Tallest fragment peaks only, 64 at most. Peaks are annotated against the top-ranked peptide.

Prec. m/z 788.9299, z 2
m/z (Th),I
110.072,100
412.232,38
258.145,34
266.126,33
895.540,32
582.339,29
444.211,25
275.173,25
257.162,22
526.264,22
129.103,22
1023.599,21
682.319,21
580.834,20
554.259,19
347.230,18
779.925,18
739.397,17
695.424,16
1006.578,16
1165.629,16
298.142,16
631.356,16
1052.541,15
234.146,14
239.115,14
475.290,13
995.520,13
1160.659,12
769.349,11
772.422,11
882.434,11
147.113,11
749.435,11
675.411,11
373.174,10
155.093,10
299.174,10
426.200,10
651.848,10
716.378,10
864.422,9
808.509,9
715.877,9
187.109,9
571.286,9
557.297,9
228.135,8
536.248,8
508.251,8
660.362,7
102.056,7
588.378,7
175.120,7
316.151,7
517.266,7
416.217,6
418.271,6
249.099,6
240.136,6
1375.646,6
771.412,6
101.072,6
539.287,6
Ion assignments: y1 +K at 147.113 | y2 +Q at 275.173 | y3 +H at 412.232 | y5 +GL at 582.339 | y6 +L at 695.424 | y7 +L at 808.509 | y8 +S at 895.540 | y9 +Q at 1023.599 | y10 +H at 1160.659 | y10²⁺ at 580.834 | y11²⁺ +T at 631.356 | y13²⁺ +SE at 739.397 | b2 +VS at 187.109 | b3 +E at 316.151 | b5 +TH at 554.259 | b6 +Q at 682.319 | b7 +S at 769.349 | b8 +L at 882.434 | b9 +L at 995.520 | b10 +G at 1052.541 | b11 +L at 1165.629 | b12²⁺ +H at 651.848 | b13²⁺ +Q at 715.877 | y1-H2O at 129.103 | y2-H2O at 257.162 | y2-NH3 at 258.145 | y9-NH3 at 1006.578 | b3-H2O at 298.142 | b5-H2O at 536.248 | b8-H2O at 864.422 | a5 at 526.264 | precursor-H2O²⁺ at 779.925 | int(TH) at 239.115 | int(HQ) at 266.126 | Q immonium at 101.072 | E immonium at 102.056 | H immonium at 110.072 | b13²⁺+i at 716.378
Best candidate: VSETHQSLLGLHQK
Estimated confidence: very strong, 99%
Modified residues: none
Precursor mass error: +5.3 ppm
Matched intensity: 74%
Cleavages seen: 13 of 13
Order not fixed by the main ion series: none

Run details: Species sampled: Candida albicans. Experimental condition: material: isolated mitochondria; extract: FASP trypsin digest. The digestion used trypsin. Acquired on LTQ Orbitrap Elite with HCD.